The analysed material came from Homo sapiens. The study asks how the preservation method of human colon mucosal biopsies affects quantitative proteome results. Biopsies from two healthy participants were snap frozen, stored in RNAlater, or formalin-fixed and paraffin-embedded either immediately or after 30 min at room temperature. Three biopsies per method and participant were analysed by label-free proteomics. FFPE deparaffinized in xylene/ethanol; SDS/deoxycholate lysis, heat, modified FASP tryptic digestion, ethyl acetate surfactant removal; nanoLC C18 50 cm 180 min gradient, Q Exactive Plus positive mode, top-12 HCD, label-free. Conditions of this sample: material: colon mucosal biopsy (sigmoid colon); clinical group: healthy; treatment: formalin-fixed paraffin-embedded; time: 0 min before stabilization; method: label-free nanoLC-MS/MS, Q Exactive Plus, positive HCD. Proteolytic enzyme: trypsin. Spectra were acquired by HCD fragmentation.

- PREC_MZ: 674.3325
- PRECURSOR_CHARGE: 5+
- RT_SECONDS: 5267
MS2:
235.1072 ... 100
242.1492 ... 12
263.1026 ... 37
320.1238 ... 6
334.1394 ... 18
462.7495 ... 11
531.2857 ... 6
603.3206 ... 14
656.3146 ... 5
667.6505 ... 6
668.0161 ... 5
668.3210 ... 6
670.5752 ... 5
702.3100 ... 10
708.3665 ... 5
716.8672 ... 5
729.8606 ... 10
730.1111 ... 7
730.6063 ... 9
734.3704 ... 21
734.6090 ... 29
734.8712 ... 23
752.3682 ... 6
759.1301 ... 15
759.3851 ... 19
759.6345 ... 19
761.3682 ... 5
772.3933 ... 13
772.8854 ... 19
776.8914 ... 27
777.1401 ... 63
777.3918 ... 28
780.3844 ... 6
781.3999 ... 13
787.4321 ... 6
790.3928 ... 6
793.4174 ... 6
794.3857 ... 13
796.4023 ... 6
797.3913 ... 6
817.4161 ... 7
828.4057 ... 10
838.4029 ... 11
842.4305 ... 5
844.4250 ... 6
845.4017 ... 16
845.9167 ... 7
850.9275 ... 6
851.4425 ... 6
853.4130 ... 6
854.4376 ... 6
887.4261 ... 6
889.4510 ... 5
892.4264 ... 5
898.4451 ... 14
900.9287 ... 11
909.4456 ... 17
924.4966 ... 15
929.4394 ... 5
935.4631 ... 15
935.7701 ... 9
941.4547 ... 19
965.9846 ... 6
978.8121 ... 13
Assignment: DFAVLEDHTLAHSLQEQEIEHHLASNVQR at M+1, 0.55 or DFAVLEDHTLAHSLQEQ[+0.9840]EIEHHLASNVQR, 0.30
From protein: Coiled-coil domain-containing protein 50 (CCDC50, Q8IVM0)
Location: 20-48
Neutral mass: 3366.626 Da (M+1 peak)
Peak annotations for the first candidate: y5 at 603.32 | y7 at 787.43 | y8 at 924.50 | y8(2+) at 462.75 | y9(2+) at 531.29 | y12(2+) at 716.87 | y15(2+) at 909.45 | y16(2+) at 965.98 | y20(3+) at 780.38 | y25(3+) at 978.81 | b2 at 263.10 | b3 at 334.14 | b23(3+) at 898.45 | y12-NH3(2+) at 708.37 | y13-NH3(2+) at 772.39 | y15-NH3(2+) at 900.93 | a2 at 235.11